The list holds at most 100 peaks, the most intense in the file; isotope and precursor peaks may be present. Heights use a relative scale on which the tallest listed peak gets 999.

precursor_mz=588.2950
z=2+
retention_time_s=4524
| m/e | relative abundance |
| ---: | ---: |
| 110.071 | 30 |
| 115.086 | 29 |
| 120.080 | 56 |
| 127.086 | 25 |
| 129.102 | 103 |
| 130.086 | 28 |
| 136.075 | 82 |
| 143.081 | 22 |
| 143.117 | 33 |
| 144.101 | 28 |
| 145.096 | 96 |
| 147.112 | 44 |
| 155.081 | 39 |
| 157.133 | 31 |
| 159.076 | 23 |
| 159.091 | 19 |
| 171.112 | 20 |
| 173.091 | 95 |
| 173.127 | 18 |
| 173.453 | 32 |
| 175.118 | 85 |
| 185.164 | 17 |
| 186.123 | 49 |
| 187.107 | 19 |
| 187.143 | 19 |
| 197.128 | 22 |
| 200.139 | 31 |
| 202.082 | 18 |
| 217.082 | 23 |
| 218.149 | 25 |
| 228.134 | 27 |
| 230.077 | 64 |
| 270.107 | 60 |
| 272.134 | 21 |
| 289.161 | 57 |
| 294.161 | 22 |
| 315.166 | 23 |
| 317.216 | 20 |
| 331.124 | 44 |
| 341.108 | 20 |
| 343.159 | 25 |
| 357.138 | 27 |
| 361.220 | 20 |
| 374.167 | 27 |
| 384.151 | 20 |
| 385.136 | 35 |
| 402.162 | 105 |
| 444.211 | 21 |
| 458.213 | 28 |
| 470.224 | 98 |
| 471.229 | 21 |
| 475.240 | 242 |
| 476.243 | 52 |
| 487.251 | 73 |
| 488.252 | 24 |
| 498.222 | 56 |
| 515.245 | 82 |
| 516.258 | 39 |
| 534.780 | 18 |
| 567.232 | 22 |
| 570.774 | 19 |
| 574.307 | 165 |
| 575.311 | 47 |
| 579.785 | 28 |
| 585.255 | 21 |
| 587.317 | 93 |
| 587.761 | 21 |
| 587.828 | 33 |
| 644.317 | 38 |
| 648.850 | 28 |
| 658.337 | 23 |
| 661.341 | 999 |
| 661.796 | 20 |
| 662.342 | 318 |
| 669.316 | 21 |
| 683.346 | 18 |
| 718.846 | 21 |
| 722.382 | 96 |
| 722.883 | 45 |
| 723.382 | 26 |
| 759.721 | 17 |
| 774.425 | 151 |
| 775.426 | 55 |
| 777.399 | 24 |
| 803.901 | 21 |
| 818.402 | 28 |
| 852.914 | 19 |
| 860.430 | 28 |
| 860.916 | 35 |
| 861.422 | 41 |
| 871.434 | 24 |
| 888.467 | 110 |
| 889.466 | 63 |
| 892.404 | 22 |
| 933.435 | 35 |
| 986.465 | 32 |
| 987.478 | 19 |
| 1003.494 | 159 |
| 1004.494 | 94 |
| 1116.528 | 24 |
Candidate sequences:
#1 ATDNISVWNR [almost certain, 99%]
PTMs: none
Error: +2.0 ppm
Share of listed intensity explained: 68%
Cleavages seen: 8 of 9
Source protein: Aminopeptidase (WMQ36_29340, A0ABV1DHB9)
Position in protein: 96-105
Organism: Enterocloster hominis
Residues the ladder does not order: A1-T2
Annotation:
145.096	a2
155.081	b2-H2O
159.091	immonium W
173.091	b2
175.118	y1
187.107	int SV
200.139	int NI-CO
202.082	int DN-CO
217.082	int TD
228.134	int NI
230.077	int DN
270.107	b3-H2O
272.134	y2-NH3
289.161	y2
315.166	int NIS
331.124	int TDN
343.159	int DNI
374.167	a4
384.151	b4-H2O
385.136	b4-NH3
402.162	b4
444.211	int TDNI
458.213	y3-NH3
475.240	y3
476.243	y3 isotope
487.251	a5
488.252	a5 isotope
498.222	b5-NH3
515.245	b5
574.307	y4
575.311	y4 isotope
579.785	prec-NH3 2+
585.255	b6-NH3
644.317	y5-NH3
661.341	y5
662.342	y5 isotope
774.425	y6
775.426	y6 isotope
871.434	y7-NH3
888.467	y7
889.466	y7 isotope
986.465	y8-NH3
1003.494	y8
1004.494	y8 isotope

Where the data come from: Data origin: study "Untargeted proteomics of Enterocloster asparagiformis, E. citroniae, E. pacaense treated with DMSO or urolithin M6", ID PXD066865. Experimental condition: material: cell lysate; treatment: vehicle (DMSO); time: 4 h. Enzyme: trypsin. Recorded on Orbitrap Fusion.